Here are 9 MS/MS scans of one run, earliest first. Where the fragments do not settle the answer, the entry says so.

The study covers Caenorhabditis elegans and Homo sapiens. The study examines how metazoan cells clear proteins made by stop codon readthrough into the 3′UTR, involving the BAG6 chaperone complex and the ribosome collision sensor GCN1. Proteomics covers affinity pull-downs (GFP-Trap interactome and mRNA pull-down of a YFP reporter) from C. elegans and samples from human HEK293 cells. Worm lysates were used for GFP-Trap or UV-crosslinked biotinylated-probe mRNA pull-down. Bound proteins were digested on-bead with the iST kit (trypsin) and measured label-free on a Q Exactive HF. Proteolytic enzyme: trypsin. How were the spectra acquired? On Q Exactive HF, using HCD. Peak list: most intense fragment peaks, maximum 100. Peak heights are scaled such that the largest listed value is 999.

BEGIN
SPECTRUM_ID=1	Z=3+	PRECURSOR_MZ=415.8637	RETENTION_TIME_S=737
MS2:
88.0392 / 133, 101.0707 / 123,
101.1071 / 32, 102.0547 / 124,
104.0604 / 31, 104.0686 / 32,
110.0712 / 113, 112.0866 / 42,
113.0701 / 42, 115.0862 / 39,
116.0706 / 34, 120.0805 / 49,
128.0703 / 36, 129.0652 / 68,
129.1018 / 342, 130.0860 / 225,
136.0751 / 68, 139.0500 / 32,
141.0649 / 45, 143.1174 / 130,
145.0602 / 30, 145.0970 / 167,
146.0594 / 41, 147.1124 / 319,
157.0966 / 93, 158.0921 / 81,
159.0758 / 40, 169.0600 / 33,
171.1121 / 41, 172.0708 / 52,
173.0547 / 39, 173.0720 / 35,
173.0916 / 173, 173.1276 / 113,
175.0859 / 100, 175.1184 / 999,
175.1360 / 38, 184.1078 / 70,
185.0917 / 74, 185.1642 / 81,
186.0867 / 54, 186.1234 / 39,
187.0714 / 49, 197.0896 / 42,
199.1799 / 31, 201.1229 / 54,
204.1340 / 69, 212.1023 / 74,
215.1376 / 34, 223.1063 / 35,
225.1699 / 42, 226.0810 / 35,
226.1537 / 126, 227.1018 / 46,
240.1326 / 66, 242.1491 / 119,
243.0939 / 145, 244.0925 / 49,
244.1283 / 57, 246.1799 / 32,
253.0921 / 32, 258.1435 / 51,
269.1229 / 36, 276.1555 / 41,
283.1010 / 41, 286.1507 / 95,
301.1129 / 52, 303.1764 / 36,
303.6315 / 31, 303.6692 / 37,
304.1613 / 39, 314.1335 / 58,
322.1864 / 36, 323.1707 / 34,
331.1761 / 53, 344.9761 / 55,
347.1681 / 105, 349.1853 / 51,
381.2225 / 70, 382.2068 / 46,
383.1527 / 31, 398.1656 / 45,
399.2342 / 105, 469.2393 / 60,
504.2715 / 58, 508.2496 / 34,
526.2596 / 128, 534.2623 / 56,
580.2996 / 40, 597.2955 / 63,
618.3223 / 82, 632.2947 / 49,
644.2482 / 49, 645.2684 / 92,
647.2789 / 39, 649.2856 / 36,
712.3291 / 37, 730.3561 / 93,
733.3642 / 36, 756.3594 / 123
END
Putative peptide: KPNEGADGQW(ox)K
Probability: 90%
Formula: C53H80N16O19
Explained intensity: 26%
Observed mass: 1244.569 Da
Order not shown by the fragments: K1-P2, N3-E4, G8-Q9
Fragment annotation: 147.11 y1, 349.19 y2, 534.26 y4, 649.29 y5, 226.15 b2, 469.24 b4, 526.26 b5, 597.30 b6, 712.33 b7, 129.10 y1-18, 130.09 y1-17, 331.18 y2-18, 322.19 b3-18, 323.17 b3-17, 508.25 b5-18, 101.11 a1, 88.04 D immonium, 101.07 Q immonium, 102.05 E immonium

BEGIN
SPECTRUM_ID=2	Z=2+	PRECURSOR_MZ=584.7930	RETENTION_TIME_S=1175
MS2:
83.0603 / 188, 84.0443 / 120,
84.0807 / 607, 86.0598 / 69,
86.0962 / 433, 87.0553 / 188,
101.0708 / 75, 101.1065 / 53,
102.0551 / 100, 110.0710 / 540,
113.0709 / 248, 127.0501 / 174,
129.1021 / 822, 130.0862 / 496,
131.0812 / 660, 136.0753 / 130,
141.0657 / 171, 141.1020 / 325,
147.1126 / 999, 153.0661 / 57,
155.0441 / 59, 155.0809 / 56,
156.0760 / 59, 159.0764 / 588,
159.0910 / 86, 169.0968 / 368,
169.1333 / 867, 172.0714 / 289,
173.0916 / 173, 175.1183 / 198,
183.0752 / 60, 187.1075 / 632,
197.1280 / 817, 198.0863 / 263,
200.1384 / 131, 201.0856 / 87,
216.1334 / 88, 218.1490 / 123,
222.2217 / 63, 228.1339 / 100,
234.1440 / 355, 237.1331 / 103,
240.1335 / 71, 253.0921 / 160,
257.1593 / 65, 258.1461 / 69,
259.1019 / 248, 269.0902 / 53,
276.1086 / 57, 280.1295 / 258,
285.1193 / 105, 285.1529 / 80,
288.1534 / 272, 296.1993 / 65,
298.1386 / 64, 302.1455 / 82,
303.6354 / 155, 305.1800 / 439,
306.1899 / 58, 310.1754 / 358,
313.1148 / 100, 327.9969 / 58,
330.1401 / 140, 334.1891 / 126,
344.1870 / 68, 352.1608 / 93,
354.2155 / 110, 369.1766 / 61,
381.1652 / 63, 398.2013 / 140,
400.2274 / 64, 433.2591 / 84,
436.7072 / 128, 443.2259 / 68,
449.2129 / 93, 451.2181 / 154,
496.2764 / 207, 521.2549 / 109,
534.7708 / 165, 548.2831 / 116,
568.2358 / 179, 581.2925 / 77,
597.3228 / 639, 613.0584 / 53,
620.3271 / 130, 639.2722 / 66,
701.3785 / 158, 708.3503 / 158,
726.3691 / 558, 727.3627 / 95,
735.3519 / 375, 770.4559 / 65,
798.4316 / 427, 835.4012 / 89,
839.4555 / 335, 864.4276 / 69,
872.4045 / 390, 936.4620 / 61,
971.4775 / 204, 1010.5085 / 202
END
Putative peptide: ASGNLETK(cm)YK
Probability: 75%
Observed mass: 1167.571 Da
Fragment annotation: 147.11 y1, 310.18 y2, 496.28 y3, 597.32 y4, 726.37 y5, 839.46 y6, 1010.51 y8, 159.08 b2, 330.14 b4, 443.23 b5, 129.10 y1-18, 130.09 y1-17, 708.35 y5-18, 936.46 y7-17, 141.07 b2-18, 198.09 b3-18, 313.11 b4-17, 131.08 a2, 302.15 a4, 259.10 int(SGN), 285.15 int(GNL), 451.22 int(TK(cm)Y), 84.04 E-18 immonium, 84.08 K-17 immonium, 86.10 L/I immonium, 87.06 N immonium, 101.11 K immonium, 102.06 E immonium, 136.08 Y immonium

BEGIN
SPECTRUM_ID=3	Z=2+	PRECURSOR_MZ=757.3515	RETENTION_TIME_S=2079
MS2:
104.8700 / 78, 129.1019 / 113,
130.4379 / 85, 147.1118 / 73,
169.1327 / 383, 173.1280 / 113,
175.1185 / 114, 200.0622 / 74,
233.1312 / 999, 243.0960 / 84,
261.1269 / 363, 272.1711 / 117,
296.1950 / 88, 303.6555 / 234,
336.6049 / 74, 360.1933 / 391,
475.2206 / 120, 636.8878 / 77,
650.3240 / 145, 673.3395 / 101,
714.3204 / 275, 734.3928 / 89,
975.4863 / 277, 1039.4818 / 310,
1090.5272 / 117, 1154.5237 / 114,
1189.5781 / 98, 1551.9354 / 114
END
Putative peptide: M(ox)IVDPVEPHGEM(ox)K
Probability: 40%
Observed mass: 1512.688 Da
Fragment annotation: 147.11 y1, 714.32 y6, 1039.48 y9, 261.13 b2, 360.19 b3, 475.22 b4, 129.10 y1-18, 650.32 y6-64, 975.49 y9-64, 1189.58 y11-64, 296.20 b3-64, 233.13 a2

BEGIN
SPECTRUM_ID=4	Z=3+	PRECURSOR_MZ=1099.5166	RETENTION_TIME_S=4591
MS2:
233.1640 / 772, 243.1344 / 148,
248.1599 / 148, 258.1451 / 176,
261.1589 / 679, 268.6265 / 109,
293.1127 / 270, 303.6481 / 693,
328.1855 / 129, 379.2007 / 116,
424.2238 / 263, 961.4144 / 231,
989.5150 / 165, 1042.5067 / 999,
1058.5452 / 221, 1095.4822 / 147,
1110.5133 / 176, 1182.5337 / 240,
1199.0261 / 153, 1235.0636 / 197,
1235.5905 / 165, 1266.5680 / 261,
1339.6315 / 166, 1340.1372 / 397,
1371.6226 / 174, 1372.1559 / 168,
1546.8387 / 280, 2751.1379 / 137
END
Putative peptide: FLYEPLPVESHLDHC(cam)M(ox)HDHFNAEIVTK isolated at M+2
Probability: 55%
Observed mass: 3295.528 Da (M+2 peak)
Fragment annotation: 248.16 y2, 1058.55 y9, 1266.57 y21^2+, 1371.62 y23^2+, 261.16 b2, 424.22 b3, 379.20 y7-17^2+, 1095.48 y18-17^2+, 1339.63 y23-64^2+, 233.16 a2, 1340.14 y23-64^2+ M+1

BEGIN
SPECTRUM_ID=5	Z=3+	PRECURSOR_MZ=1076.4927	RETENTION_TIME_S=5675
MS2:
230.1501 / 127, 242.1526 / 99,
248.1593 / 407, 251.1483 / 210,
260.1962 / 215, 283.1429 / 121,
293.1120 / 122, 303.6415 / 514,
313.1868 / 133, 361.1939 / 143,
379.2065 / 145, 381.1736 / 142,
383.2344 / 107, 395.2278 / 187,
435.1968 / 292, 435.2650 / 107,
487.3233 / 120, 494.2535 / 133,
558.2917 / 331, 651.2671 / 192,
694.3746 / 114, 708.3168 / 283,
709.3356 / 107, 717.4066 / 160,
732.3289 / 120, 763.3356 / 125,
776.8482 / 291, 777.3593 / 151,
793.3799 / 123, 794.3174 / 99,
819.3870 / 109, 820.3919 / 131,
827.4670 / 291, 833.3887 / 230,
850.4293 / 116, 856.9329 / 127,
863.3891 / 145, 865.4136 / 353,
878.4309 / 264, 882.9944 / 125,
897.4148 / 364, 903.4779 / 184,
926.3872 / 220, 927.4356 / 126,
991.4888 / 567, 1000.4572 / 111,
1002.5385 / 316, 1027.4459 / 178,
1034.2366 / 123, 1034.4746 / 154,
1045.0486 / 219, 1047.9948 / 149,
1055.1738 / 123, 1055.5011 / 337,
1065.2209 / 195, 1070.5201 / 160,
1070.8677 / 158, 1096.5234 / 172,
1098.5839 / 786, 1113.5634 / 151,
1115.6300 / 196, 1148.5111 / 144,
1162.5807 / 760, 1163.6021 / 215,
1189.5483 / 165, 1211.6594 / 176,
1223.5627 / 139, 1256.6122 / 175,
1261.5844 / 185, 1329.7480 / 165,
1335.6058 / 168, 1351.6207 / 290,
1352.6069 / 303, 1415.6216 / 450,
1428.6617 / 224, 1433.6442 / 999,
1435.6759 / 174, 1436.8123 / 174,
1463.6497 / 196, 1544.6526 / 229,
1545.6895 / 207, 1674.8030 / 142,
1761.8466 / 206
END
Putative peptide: RYDSEFQTM(ox)LQHLQPTAENAYEYFTK isolated at M+1
Probability: 90%
Formula: C144H208N36O47S
Explained intensity: 31%
Observed mass: 3226.456 Da (M+1 peak)
Order not shown by the fragments: R1-D3, S4-E5, F6-Q7, M9-Q11, P15-E18, N19-E22, T25-K26
Fragment annotation: 248.16 y2, 395.23 y3, 558.29 y4, 1433.64 y12, 1674.80 y14, 435.20 b3, 651.27 b5, 926.39 b7, 1027.45 b8, 1415.62 b11, 708.32 b11^2+, 776.85 b12^2+, 833.39 b13^2+, 897.41 b14^2+, 1096.52 b18^2+, 230.15 y2-18, 1223.56 b10-64, 1351.62 b11-64, 1261.58 b21-18^2+, 379.21 int(LQH)

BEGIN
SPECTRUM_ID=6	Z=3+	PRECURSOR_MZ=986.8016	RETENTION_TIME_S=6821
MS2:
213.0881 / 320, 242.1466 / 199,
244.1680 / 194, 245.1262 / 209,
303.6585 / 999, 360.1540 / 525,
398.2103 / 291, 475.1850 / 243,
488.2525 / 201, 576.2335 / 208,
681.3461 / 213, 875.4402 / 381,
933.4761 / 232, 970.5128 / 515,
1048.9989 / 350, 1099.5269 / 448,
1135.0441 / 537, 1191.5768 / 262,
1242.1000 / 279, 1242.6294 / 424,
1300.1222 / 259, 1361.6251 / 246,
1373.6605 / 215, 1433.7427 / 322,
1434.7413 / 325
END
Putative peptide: DPFDTLATMTDQQREDITSSAQFALR isolated at M+1
Probability: 90%
Formula: C125H197N35O46S
Explained intensity: 45%
Observed mass: 2957.383 Da (M+1 peak)
Order not shown by the fragments: D1-P2, M9-D11, Q12-R26
Fragment annotation: 875.44 y15^2+, 1049.00 y18^2+, 1099.53 y19^2+, 1135.04 y20^2+, 1191.58 y21^2+, 1242.10 y22^2+, 213.09 b2, 360.15 b3, 475.19 b4, 576.23 b5, 245.13 int(PF)

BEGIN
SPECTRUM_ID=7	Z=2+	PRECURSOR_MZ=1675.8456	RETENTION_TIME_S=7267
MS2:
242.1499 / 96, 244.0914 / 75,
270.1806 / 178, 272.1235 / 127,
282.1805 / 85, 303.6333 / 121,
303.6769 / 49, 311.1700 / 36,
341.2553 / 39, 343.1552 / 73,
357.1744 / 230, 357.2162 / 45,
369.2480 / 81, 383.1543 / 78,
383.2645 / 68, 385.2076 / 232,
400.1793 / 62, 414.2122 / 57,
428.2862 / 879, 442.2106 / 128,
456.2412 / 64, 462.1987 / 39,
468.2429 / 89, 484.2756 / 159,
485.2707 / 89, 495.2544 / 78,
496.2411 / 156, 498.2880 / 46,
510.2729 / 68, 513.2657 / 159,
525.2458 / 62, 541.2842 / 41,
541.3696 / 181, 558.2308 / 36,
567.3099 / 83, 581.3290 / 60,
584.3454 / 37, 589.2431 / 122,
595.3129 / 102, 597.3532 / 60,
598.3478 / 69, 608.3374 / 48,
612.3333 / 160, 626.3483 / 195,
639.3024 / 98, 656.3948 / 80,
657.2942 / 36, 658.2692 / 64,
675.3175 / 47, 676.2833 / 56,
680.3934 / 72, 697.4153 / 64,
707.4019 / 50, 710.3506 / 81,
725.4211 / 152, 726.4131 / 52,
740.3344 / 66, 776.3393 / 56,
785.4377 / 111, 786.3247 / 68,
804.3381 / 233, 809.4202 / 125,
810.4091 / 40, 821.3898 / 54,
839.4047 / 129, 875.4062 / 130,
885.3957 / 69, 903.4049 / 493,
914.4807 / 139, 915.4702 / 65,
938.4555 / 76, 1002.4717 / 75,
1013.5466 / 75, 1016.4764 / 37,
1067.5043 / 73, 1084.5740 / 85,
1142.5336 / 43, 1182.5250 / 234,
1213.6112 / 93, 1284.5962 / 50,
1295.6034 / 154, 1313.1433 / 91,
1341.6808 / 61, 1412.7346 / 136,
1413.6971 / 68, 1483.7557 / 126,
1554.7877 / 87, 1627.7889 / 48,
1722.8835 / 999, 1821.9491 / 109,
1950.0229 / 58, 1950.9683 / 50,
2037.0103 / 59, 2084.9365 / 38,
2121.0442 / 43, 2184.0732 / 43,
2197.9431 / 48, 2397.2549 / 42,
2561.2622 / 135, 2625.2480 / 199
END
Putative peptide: IQDVGLVPMGGVM(ox)SGAVPAAAAQEAVEEDIPIAK isolated at M+1
Probability: 80%
Lower-ranked matches: IQDVGLVPM(ox)GGVMSGAVPAAAAQEAVEEDIPIAK isolated at M+1 20%
Too few site-determining ions to place the modification firmly.
Observed mass: 3349.677 Da (M+1 peak)
Fragment annotation for the leading candidate: 428.29 y4, 541.37 y5, 656.39 y6, 785.44 y7, 914.48 y8, 1013.55 y9, 1084.57 y10, 1213.61 y11, 1341.68 y12, 1412.73 y13, 1483.76 y14, 1554.79 y15, 1722.88 y17, 1821.95 y18, 1950.02 y20, 2037.01 y21, 2184.07 y22, 2625.25 y27, 1313.14 y27^2+, 242.15 b2, 357.17 b3, 456.24 b4, 513.27 b5, 626.35 b6, 725.42 b7, 1627.79 b17, 495.25 b5-18, 496.24 b5-17, 608.34 b6-18, 707.40 b7-18, 485.27 a5, 244.09 int(QD), 270.18 int(VGL), 272.12 int(DVG), 282.18 int(PIA), 311.17 int(PAAA), 369.25 int(VGLV), 385.21 int(DVGL), 400.18 int(QDVG), 442.21 int(PMGGV), 589.24 int(PMGGVM(ox))

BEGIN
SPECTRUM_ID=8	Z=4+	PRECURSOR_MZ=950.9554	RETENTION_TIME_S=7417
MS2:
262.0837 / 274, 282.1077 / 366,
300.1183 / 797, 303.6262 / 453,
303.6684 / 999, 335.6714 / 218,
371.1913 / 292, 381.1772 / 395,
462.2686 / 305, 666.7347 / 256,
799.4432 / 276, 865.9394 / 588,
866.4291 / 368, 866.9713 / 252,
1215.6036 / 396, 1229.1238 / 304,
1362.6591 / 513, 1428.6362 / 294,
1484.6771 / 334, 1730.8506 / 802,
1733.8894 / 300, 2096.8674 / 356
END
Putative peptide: AHETWGDSILGM(ox)GLWPDSVPSALFATEDSHLSTVR isolated at M+2
Probability: 55%
Observed mass: 3799.792 Da (M+2 peak)
Fragment annotation: 462.27 y4, 799.44 y7, 1215.60 y11, 1362.66 y12, 1730.85 y16, 865.94 y16^2+, 1484.68 b14, 262.08 int(GM(ox)G), 282.11 int(PDS-18), 300.12 int(PDS), 371.19 int(SVPS)

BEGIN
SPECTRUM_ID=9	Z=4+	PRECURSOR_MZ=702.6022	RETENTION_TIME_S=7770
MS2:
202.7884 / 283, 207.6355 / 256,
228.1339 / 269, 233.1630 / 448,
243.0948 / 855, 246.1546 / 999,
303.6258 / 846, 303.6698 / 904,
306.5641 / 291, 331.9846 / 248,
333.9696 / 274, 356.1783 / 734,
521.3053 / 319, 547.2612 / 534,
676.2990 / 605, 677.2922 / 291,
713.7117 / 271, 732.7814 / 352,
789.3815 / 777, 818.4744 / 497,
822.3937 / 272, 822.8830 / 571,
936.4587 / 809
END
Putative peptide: YDIM(ox)HLRPMGDLGQLLFLEWDAR isolated at M+2
Probability: 45%
Lower-ranked matches: YDIMHLRPM(ox)GDLGQLLFLEWDAR isolated at M+2 40%
Too few site-determining ions to place the modification firmly.
Observed mass: 2806.380 Da (M+2 peak)
Fragment annotation for the leading candidate: 246.15 y2, 547.26 y4, 676.30 y5, 789.38 y6, 936.46 y7, 822.39 b14^2+